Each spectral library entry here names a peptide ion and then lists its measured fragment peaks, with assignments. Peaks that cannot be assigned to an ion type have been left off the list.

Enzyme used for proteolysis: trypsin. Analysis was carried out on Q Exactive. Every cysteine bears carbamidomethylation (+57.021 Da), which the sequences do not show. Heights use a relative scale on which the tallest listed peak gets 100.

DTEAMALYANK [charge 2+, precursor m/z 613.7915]
• 102.055/55 immonium E
• 129.103/68 y1-H2O
• 130.086/10 y1-NH3
• 136.076/67 immonium Y
• 147.113/24 y1
• 173.093/7 EA-CO internal
• 185.128/9 AL internal
• 189.087/54 a2
• 199.072/100 b2-H2O
• 201.088/13 EA internal
• 203.085/34 AM internal
• 203.103/13 TE-CO internal
• 207.114/8 YA-CO internal
• 217.082/39 b2
• 231.099/7 TE internal
• 235.108/8 YA internal
• 244.130/14 y2-NH3
• 261.155/53 y2
• 274.122/33 AMA internal
• 328.114/63 b3-H2O
• 332.193/40 y3
• 346.124/18 b3
• 348.192/9 ALY internal
• 399.153/8 b4-H2O
• 495.254/51 y4
• 548.203/8 b5
• 608.342/17 y5
• 679.370/43 y6
• 881.445/36 y8
P(correct): 0.99

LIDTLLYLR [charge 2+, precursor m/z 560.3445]
• 112.087/2 immonium R-NH3
• 136.076/9 immonium Y
• 158.093/6 y1-NH3
• 175.119/26 y1
• 187.144/3 TL-CO internal
• 189.087/1 DT-CO internal
• 199.181/80 a2
• 201.124/6 ID-CO internal
• 215.139/5 TL internal
• 217.082/5 DT internal
• 227.175/17 b2
• 229.118/3 ID internal
• 249.160/11 LY-CO internal
• 271.177/10 y2-NH3
• 277.154/7 LY internal
• 288.204/6 y2
• 312.156/13 IDT-H2O internal
• 328.223/1 TLL internal
• 330.167/21 IDT internal
• 342.202/3 b3
• 425.241/5 b4-H2O
• 434.239/5 y3-NH3
• 443.249/6 b4
• 451.267/10 y3
• 547.320/2 y4-NH3
• 564.352/23 y4
• 677.436/9 y5
• 778.484/41 y6
• 875.493/3 y7-H2O
• 876.477/4 y7-NH3
• 893.511/100 y7
P(correct): 0.99

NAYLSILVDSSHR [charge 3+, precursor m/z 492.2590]
• 110.071/75 immonium H
• 136.075/100 immonium Y
• 158.092/31 a2
• 175.119/17 y1
• 186.087/11 b2
• 235.107/4 y4-NH3++
• 314.207/5 LSI internal
• 346.175/8 YLS-H2O internal
• 349.152/8 b3
• 364.187/4 YLS internal
• 399.207/4 y3
• 486.241/31 y4
• 584.239/4 y5-NH3
• 601.267/39 y5
• 700.334/32 y6
• 813.423/33 y7
• 1013.527/10 y9
P(correct): 0.99

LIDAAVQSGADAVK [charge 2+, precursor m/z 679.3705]
• 129.103/11 y1-H2O
• 130.087/5 y1-NH3
• 143.082/6 AA internal
• 147.113/13 y1
• 187.072/12 DA internal
• 199.181/87 a2
• 227.175/21 b2
• 228.135/5 VQ internal
• 229.118/7 ID internal
• 246.181/8 y2
• 258.109/46 DAA internal
• 299.172/5 AVQ internal
• 300.156/13 IDA internal
• 315.131/5 GADA internal
• 317.218/13 y3
• 342.202/41 b3
• 357.177/21 DAAV internal
• 371.193/29 IDAA internal
• 413.240/11 b4
• 432.246/14 y4
• 484.278/9 b5
• 503.284/5 y5
• 560.305/21 y6
• 647.337/55 y7
• 757.384/13 y8-H2O
• 758.369/52 y8-NH3
• 775.396/40 y8
• 874.463/71 y9
• 945.503/53 y10
• 1016.537/30 y11
• 1131.565/100 y12
P(correct): 0.99